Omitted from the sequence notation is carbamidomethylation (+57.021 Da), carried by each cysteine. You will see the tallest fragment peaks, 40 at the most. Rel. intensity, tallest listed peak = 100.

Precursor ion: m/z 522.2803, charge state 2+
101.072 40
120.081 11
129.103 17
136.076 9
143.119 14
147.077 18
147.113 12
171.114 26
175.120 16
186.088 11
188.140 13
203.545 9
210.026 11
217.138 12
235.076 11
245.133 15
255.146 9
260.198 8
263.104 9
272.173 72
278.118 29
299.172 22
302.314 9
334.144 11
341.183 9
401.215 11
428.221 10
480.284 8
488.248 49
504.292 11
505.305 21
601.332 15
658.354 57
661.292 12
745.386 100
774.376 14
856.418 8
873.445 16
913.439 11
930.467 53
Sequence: LGQSGLSEPR (confidence 99%)
Modified residues: none
Elemental formula: C43H74N14O16
Precursor error: +5.1 ppm
Matched intensity: 66%
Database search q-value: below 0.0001
Measured neutral mass: 1042.546 Da
Annotated peaks:
- imm Q, 101.072
- a(2), 143.119
- b(2), 171.114
- y(1), 175.120
- internal GQ, 186.088
- y(2)-NH3, 255.146
- y(2), 272.173
- b(3), 299.172
- y(3), 401.215
- y(8)-H2O²⁺, 428.221
- y(4), 488.248
- y(5), 601.332
- y(6), 658.354
- y(7), 745.386
- y(8)-NH3, 856.418
- y(8), 873.445
- y(9)-NH3, 913.439
- y(9), 930.467

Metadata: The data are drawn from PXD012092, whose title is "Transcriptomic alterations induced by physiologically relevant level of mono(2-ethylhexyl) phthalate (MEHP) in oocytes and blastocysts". Biological source: Bos taurus. Recorded for this sample: material: in vitro matured oocytes (pool of 200). The digestion used trypsin. Analysis was carried out on Q Exactive.